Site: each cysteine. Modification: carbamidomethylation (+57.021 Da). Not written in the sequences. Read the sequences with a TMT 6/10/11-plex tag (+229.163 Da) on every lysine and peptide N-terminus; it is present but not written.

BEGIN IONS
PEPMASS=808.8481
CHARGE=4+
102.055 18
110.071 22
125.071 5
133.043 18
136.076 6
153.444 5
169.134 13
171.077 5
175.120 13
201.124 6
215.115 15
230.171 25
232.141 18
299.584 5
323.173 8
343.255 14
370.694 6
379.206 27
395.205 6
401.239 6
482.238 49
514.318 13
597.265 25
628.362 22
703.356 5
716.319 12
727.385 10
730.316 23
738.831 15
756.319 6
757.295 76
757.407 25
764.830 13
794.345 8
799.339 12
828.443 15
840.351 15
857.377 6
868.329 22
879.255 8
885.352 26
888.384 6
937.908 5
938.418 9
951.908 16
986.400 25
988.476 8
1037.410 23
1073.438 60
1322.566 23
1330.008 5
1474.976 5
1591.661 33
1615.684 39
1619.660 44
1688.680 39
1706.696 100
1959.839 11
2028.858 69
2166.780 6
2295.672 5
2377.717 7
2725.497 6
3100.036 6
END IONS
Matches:
- LGNNEACSSCHCSPVGSLSTQCDSYGR (confident)
Mods: only the fixed ones; Matched intensity: 74%; Species: Homo sapiens; Observed mass: 3231.363 Da; Order taken from the database: G2-N3, S8-C10, P14-V15, S17-L18
Peaks accounted for: y1 +R 175.12; y2 +G 232.14; y3 +Y 395.21; y4 +S 482.24; y5 +D 597.27; y6 +C 757.30; y7 +Q 885.35; y8 +T 986.40; y9 +S 1073.44; b1 +L 343.26; b3 +GN 514.32; b4 +N 628.36; b5 +E 757.41; b6 +A 828.44; b7 +C 988.48; b10 +SSC 1322.57; b11²⁺ +H 730.32; b12 +C 1619.66; b13 +S 1706.70; b15²⁺ +PV 951.91; b16 +G 1959.84; y2-NH3 215.12; y7-NH3 868.33; b13-H2O 1688.68; b17-H2O 2028.86; a12 1591.66; internal SL 201.12; E immonium 102.06; H immonium 110.07; C(cam) immonium 133.04; Y immonium 136.08; tag ion 230.17

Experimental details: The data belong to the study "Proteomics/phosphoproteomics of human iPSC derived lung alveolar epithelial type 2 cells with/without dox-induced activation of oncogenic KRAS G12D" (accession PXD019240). Sample source (organism): Homo sapiens. The sample: strain: iPSC line with NKX2-1 GFP and SFTPC tdTomato reporters; material: iPSC-derived alveolar epithelial type 2 cells; genotype: doxycycline-inducible KRAS G12D in AAVS1; extract: whole proteome; tmt mix: doxycycline vs vehicle. Cleaved with trypsin. The spectra were recorded on Q Exactive HF-X. Peaks come from MaxQuant's processed lists, in which most multiply charged fragments are given as 1+.